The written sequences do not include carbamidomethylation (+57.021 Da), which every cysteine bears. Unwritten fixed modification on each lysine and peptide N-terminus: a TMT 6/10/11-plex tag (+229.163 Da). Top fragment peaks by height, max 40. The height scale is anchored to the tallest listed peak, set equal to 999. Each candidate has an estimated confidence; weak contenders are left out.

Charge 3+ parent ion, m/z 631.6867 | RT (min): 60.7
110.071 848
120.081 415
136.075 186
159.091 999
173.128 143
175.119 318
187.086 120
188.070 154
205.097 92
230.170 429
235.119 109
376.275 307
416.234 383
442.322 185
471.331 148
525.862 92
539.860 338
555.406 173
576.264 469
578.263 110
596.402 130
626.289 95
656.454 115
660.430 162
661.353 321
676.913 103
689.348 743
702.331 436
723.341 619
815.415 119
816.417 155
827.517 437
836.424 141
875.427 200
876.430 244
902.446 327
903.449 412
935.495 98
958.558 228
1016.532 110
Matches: {"LVITNGMVIPNYSSR": "99%"}
Modifications: only the fixed ones
Molecular formula: C81[13C]4H142N21[15N]O24S
Calculated monoisotopic mass: 1892.0393 Da
Precursor mass error: -0.5 ppm
Bond coverage: 9 of 14
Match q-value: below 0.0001
Protein's organism: Mus musculus
Precursor neutral mass: 1892.038 Da
Order not fixed by the main ion series: L1-V2, N5-G6, N11-S14
Fragment matches: 136.075 -> immonium Y | 175.119 -> y1 | 230.170 -> whole tag | 442.322 -> b2 | 555.406 -> b3 | 626.289 -> y5 | 656.454 -> b4 | 723.341 -> y6 | 827.517 -> b6 | 836.424 -> y7 | 935.495 -> y8 | 958.558 -> b7

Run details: The sample was taken from Mus musculus. Conditions of this sample: strain: C57BL/6N; sex: male and female mixed in TMT set. Proteolytic enzyme: trypsin. Instrument: Orbitrap Exploris 240 (fragmentation by HCD).